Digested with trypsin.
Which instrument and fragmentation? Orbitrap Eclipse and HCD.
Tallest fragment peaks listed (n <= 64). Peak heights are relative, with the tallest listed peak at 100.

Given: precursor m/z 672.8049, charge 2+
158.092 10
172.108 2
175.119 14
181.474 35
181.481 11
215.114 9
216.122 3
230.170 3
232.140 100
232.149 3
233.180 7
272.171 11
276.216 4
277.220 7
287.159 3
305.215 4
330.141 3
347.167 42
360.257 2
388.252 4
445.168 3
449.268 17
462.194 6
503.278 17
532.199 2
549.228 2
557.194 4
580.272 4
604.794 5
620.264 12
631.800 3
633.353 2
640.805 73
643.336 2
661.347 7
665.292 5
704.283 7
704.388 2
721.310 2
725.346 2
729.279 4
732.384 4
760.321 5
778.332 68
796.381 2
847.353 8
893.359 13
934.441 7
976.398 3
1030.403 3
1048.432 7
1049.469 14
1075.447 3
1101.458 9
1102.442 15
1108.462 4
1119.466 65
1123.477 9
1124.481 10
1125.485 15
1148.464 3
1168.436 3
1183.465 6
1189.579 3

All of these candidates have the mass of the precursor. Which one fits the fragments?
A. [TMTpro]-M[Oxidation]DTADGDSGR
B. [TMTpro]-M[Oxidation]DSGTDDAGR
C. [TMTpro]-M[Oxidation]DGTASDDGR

Answer: C

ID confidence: very strong
Identified fragments: {"158.092": "y1-NH3", "175.119": "y1", "215.114": "y2-NH3", "232.140": "y2", "305.215": "cleaved tag", "330.141": "y3-NH3", "347.167": "y3", "445.168": "y4-NH3", "462.194": "y4", "503.278": "b2-CH4SO", "532.199": "y5-NH3", "549.228": "y5", "620.264": "y6", "640.805": "prec-CH4SO++", "661.347": "b4-CH4SO", "704.283": "y7-NH3", "721.310": "y7", "725.346": "b4", "732.384": "b5-CH4SO", "760.321": "y8-H2O", "778.332": "y8", "796.381": "b5", "893.359": "y9", "934.441": "b7-CH4SO", "1049.469": "b8-CH4SO"}